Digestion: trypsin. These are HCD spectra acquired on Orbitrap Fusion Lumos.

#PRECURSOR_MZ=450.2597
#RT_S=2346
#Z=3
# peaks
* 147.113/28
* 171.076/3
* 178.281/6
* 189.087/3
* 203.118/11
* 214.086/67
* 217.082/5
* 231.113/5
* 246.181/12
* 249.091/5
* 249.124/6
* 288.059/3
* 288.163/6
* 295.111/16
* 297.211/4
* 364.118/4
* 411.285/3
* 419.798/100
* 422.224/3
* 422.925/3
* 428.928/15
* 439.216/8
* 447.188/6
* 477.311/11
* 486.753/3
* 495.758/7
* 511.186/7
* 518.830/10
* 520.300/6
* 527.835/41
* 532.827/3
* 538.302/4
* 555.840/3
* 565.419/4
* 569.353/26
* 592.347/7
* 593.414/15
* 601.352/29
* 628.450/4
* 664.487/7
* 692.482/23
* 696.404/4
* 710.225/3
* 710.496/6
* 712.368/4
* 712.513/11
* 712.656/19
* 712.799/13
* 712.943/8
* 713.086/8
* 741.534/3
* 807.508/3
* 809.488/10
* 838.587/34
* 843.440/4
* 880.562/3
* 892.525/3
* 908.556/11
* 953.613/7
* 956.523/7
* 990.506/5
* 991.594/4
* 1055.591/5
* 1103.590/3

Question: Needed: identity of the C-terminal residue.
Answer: K, lysine.

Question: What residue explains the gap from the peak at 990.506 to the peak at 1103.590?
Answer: A difference of 113.084 is observed; it matches leucine or isoleucine (L/I), residue mass 113.084.

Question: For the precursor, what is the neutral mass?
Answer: 1347.757 Da. Working: subtract the proton mass 1.00728 from the m/z, then multiply by 3.

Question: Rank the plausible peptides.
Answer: FM(ox)TDPIRILVK - 99%

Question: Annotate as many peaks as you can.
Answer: 419.798 (y7++), 527.835 (y9++), 838.587 (y7), 601.352 (y10++), 147.113 (y1), 569.353 (y10-CH4SO++), 692.482 (int PIRILV), 295.111 (b2), 428.928 (p-CH4SO+++), 593.414 (int PIRIL), 246.181 (y2), 477.311 (y8++), 518.830 (y9-H2O++), 439.216 (b7++), 495.758 (b8++), 592.347 (y10-H2O++), 953.613 (y8), 511.186 (b4), 447.188 (b4-CH4SO), 231.113 (b2-CH4SO), 249.091 (int M(ox)T), 217.082 (int TD), 990.506 (b8), 364.118 (int M(ox)TD), 628.450 (y5), 1103.590 (b9), 741.534 (y6), 411.285 (y7-NH3++), 486.753 (b8-H2O++), 189.087 (int TD-CO)